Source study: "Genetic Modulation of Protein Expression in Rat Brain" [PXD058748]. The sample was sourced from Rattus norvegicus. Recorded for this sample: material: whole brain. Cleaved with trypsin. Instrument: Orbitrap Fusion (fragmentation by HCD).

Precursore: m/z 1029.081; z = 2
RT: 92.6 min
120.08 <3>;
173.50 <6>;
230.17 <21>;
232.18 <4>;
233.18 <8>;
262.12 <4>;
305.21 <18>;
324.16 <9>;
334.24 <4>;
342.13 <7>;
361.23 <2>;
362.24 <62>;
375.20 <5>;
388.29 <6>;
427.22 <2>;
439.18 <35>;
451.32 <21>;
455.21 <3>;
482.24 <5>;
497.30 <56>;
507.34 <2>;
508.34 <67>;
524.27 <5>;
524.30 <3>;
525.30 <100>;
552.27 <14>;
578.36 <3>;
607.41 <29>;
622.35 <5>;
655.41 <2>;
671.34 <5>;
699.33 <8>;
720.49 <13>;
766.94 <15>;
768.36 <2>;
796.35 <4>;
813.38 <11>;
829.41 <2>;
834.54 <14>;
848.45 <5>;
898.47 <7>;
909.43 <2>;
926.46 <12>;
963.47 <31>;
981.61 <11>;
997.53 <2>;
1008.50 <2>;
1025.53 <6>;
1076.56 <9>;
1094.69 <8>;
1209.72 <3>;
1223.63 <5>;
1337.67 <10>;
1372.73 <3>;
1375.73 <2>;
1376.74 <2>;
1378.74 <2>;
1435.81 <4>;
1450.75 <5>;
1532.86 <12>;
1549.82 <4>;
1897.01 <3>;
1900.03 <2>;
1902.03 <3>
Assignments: immonium F 120.08, int. FN 262.12, tag ion 305.21, int. PPE 324.16, a1 334.24, int. PED 342.13, b1 362.24, int. IFN 375.20, int. PPED 439.18, y1 451.32, int. PEDI 455.21, a2 497.30, y2 508.34, b2 525.30, int. PPEDI 552.27, y3 607.41, b3 622.35, int. PPEDIF 699.33, y4 720.49, y11^2 766.94, y5 834.54, b5 848.45, b6 963.47, y6 981.61, b7 1076.56, y7 1094.69, y8 1209.72, b8 1223.63, b9 1337.67, y10 1435.81, b10 1450.75, y11 1532.86, b11 1549.82
Interpretation: [+304.2071]-GYPPEDIFNLVGK[+304.2071]
How sure: 0.99
Modified residues: a TMTpro tag on the N-terminus and a TMTpro tag on K13
Calculated mass: 2056.1490 Da
Bonds covered: 11 of 12
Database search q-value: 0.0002
Measured neutral mass: 2056.147 Da
Order not shown by the fragments: P4-E5